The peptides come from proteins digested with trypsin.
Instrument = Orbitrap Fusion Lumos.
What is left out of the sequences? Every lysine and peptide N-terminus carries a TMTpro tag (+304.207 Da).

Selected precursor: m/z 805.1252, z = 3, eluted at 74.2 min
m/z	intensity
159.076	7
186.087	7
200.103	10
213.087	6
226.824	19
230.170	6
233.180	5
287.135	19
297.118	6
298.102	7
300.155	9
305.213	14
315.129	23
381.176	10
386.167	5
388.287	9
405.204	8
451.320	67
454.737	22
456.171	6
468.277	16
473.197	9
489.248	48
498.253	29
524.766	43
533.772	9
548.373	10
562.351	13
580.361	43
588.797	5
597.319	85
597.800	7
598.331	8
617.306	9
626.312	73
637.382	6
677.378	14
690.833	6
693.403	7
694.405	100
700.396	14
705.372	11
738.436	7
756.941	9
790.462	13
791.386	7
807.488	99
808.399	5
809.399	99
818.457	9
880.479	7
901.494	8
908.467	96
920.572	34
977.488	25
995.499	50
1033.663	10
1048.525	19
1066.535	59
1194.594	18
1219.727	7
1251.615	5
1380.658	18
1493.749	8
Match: KISWM[Oxidation]EIYTGEK, probability 0.90
PTMs: oxidation on M5
Chemical formula: C92[13C]21H180N18[15N]6O30S
Theoretical neutral mass: 2412.3545 Da
Mass error: -0.3 ppm
Matched intensity: 13%
Backbone bonds with an ion: 7 of 11
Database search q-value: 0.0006
Precursor neutral mass: 2412.354 Da
Interpreted peaks: y1 (451.32), y2 (580.36), b6^2 (700.40), intact tag (305.21), b4^2 (562.35), b7^2 (756.94), y5 (901.49), b9-17^2 (880.48), y4 (738.44), y3 (637.38)